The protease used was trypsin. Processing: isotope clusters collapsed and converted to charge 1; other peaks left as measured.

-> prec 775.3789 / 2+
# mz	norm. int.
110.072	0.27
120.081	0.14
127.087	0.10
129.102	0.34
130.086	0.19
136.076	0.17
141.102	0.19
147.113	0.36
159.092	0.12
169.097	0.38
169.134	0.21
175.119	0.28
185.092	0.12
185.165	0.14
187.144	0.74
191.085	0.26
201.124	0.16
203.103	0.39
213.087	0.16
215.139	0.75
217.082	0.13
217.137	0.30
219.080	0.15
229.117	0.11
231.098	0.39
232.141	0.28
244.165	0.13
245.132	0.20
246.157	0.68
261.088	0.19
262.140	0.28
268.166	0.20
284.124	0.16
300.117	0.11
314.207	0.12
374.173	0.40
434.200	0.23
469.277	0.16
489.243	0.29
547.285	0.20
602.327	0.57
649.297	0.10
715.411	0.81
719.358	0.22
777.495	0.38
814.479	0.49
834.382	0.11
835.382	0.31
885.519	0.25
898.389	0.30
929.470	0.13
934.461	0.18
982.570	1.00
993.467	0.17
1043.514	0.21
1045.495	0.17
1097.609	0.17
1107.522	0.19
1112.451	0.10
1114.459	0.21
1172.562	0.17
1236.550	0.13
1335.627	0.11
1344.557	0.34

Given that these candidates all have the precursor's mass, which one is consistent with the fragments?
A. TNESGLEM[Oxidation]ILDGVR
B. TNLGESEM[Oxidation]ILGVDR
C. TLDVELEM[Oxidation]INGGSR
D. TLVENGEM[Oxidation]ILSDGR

(D)

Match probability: 99%
Fragment assignments: 175.119 [y1]; 187.144 [a2]; 215.139 [b2]; 232.141 [y2]; 314.207 [b3]; 434.200 [y4]; 547.285 [y5]; 929.470 [y9-64]; 993.467 [y9]; 1043.514 [y10-64]; 1107.522 [y10]; 1172.562 [y11-64]; 1236.550 [y11]; 1335.627 [y12]